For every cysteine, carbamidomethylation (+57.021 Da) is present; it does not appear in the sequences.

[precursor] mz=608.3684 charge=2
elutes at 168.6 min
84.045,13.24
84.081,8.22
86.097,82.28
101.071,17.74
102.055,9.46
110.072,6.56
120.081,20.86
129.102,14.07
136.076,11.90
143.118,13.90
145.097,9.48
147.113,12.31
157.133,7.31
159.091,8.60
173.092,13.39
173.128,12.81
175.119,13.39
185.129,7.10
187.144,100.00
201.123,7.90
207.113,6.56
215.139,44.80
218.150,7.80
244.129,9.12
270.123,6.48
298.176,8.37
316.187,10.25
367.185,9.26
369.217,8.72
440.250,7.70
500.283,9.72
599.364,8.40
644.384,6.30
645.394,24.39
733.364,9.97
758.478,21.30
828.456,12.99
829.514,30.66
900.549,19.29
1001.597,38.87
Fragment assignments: 147.113 = y1+ +K, 218.150 = y2+ +A, 645.394 = y6+, 758.478 = y7+ +I, 829.514 = y8+ +A, 900.549 = y9+ +A, 1001.597 = y10+ +T, 215.139 = b2+ +TL, 316.187 = b3+ +T, 129.102 = y1-H2O+, 201.123 = y2-NH3+, 298.176 = b3-H2O+, 369.217 = b4-H2O+, 440.250 = b5-H2O+, 187.144 = a2+, 599.364 = prec-H2O++, 145.097 = internal TA-CO, 157.133 = internal AI-CO, 173.092 = internal TA, 185.129 = internal AI, 244.129 = internal TAA, 84.081 = immonium K-NH3, 86.097 = immonium L/I
Best candidate: TLTAAITNVLAK
Assignment confidence: firm, 99%
Precursor error: -1.0 ppm | Explained intensity: 73% | Cleavages seen: 7 of 11 | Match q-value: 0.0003

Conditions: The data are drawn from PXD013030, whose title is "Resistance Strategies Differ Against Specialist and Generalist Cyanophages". Sample conditions: organism: Synechococcus; treatment: cyanophage infection. For digestion, trypsin was used. Acquisition: HCD on Q Exactive.